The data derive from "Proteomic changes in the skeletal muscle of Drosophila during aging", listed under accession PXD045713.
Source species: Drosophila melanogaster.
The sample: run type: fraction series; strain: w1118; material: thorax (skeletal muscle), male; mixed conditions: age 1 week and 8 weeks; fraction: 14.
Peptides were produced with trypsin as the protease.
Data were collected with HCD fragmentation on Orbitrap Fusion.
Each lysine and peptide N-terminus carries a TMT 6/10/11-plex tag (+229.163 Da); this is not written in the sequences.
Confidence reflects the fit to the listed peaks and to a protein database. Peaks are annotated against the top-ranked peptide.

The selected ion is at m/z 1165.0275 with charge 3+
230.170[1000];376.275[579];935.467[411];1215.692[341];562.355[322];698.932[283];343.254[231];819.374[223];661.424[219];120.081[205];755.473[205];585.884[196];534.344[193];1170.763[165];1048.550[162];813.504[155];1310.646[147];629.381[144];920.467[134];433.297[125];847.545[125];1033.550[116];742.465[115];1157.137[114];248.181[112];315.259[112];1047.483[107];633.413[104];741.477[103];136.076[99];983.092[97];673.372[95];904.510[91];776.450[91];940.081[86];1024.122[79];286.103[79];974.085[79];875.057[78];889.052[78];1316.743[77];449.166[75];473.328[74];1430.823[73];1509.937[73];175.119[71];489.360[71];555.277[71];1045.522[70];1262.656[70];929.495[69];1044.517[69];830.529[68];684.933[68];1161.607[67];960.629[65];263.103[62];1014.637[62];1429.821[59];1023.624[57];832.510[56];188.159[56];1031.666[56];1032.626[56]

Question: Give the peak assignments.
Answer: 230.17 -> tag ion, 315.26 -> a(1)+, 343.25 -> b(1)+, 376.28 -> y(1)+, 473.33 -> a(3)+, 555.28 -> internal-PTLQD, 562.36 -> y(2)+, 585.88 -> b(7)++, 629.38 -> b(4)+, 661.42 -> y(3)+, 698.93 -> b(9)++, 742.47 -> b(5)+, 755.47 -> b(10)++, 776.45 -> y(4)+, 813.50 -> b(6)+, 832.51 -> b(12)++, 889.05 -> b(13)++, 904.51 -> y(5)+, 974.09 -> b(15)-H2O++, 983.09 -> b(15)++, 1023.62 -> b(16)-H2O++, 1024.12 -> b(16)-NH3++, 1032.63 -> b(16)++, 1170.76 -> b(7)+, 1215.69 -> y(8)+, 1316.74 -> y(9)+, 1429.82 -> y(10)+, 1430.82 -> y(10)+ iso1, 1509.94 -> b(10)+

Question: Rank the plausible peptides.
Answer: LTGQIAKPELPGLTSVLTPTLQDVWK (confidence 99%)

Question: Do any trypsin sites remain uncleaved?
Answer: Missed sites: 0.

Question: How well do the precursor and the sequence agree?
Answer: The deviation from the calculated m/z of 1165.0265 is +0.9 ppm.

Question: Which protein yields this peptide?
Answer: GH04232p (CT16527, Q9VPZ5), residues 417 to 442.

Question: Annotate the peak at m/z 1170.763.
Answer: m/z 1170.763 is identified as b(7)+, representing the first 7 residues (LTGQIAK), charge 1+.